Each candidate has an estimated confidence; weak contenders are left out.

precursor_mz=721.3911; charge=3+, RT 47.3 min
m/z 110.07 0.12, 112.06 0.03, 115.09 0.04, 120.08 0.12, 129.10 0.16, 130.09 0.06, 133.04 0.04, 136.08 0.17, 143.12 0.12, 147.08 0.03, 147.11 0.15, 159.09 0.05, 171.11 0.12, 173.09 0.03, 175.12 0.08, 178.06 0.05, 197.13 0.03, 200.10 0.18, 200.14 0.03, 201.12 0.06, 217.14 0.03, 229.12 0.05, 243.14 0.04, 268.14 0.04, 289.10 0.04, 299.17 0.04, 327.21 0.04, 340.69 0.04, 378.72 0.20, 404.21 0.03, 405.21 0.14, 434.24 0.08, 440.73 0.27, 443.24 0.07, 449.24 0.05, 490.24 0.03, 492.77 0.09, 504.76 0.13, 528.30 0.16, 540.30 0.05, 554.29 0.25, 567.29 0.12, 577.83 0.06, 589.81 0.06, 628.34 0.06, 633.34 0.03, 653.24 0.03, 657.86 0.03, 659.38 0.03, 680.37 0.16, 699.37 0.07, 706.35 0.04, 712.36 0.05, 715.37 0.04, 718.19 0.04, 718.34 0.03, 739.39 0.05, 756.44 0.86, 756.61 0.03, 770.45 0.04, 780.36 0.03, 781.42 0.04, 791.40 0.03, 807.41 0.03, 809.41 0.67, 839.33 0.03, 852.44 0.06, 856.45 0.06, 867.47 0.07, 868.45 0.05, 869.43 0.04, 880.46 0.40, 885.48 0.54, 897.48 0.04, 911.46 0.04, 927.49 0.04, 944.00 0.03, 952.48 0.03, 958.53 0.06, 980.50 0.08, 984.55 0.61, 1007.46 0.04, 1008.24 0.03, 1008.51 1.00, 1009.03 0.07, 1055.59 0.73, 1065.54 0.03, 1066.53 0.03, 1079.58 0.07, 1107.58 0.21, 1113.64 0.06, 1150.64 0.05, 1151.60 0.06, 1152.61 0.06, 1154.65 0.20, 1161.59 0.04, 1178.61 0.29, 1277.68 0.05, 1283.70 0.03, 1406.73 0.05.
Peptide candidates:
  (pyro)-QRVAELEAQVAVEPVRAGEK (99%)
Modifications: cyclisation to pyroglutamate on the N-terminus | Elemental formula: C93H156N28O31 | Matched intensity: 78% | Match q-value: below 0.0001 | Species: Mus musculus | Measured neutral mass: 2161.151 Da | Stretches of unproven order: Q1-R2, V3-E5, V15-R16, A17-G18
Fragment annotation:
y1-H2O	129.10
y1-NH3	130.09
int. VA-CO	143.12
y1	147.11
int. VA	171.11
int. PV	197.13
int. AQ	200.10
int. VE-CO	201.12
int. VE	229.12
int. EL	243.14
b2	268.14
int. AQV	299.17
int. RVA	327.21
b6++	340.69
y7++	378.72
y4	404.21
b7++	405.21
y8-H2O++	434.24
b8++	440.73
y8++	443.24
y9++	492.77
b9++	504.76
y10++	528.30
b10++	554.29
b5	567.29
y11++	577.83
b11++	589.81
y12-NH3++	633.34
y6	659.38
b6	680.37
y7	756.44
a7	781.42
b7-H2O	791.40
b7	809.41
y8-H2O	867.47
y8-NH3	868.45
b8	880.46
y8	885.48
b18++	944.00
y9	984.55
b9	1008.51
y10	1055.59
a10	1079.58
b10	1107.58
y11	1154.65
b11-NH3	1161.59
b11	1178.61
b12	1277.68
b13	1406.73

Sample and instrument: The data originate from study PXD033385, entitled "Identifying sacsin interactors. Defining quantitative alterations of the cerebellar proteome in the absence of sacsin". Organisms in this study: Homo sapiens and Mus musculus. Conditions of this sample: strain: C57BL/6; material: cerebellum; genotype: wild type; extract: whole tissue lysate (8 M urea); method: Orbitrap Exploris 480. The peptides come from proteins digested with trypsin. Ions fragmented via HCD.